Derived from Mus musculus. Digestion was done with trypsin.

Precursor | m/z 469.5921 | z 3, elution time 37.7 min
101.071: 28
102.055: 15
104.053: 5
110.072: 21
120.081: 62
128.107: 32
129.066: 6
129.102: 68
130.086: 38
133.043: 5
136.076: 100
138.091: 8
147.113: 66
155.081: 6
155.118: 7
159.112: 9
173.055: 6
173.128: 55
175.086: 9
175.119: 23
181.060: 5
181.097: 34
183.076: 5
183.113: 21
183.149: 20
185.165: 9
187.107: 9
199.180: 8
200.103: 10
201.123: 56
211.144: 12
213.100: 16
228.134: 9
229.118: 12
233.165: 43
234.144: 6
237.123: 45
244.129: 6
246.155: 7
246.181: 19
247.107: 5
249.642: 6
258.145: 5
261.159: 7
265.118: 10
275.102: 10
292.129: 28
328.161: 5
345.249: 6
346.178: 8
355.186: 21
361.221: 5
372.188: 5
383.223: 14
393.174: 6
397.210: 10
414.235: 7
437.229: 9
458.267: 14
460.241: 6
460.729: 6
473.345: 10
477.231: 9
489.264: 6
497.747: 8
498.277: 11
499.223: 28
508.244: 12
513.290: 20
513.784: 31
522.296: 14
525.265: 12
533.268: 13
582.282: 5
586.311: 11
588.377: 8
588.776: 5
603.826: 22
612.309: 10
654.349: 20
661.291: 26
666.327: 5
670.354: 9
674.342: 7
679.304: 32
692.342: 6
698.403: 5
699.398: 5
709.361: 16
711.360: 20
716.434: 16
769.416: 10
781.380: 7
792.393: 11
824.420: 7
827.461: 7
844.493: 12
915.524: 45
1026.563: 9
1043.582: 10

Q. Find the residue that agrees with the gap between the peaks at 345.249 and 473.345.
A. The gap is 128.096, which matches lysine (K), residue mass 128.095.

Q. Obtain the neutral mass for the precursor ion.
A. Neutral mass = 3 × (m/z − 1.00728) = 1405.754 Da.

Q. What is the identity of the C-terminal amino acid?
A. Residue: lysine (K).

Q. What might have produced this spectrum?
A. VTYQAQQDKVVK - confident, 99%

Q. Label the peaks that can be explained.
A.
m/z 101.071: imm. Q
m/z 129.102: y1-H2O
m/z 130.086: y1-NH3
m/z 136.076: imm. Y
m/z 147.113: y1
m/z 173.128: y3(2+)
m/z 183.113: b2-H2O
m/z 201.123: b2
m/z 246.181: y2
m/z 328.161: QAQ internal
m/z 345.249: y3
m/z 346.178: b3-H2O
m/z 372.188: QDK internal
m/z 393.174: TYQ internal
m/z 414.235: y7-NH3(2+)
m/z 458.267: y8(2+)
m/z 473.345: y4
m/z 513.290: y9-H2O(2+)
m/z 513.784: y9-NH3(2+)
m/z 522.296: y9(2+)
m/z 588.377: y5
m/z 603.826: y10(2+)
m/z 654.349: y11(2+)
m/z 699.398: y6-NH3
m/z 716.434: y6
m/z 827.461: y7-NH3
m/z 844.493: y7
m/z 915.524: y8
m/z 1026.563: y9-NH3
m/z 1043.582: y9

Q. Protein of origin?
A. Microsomal triglyceride transfer protein large subunit (Mttp, O08601), residues 176 to 187.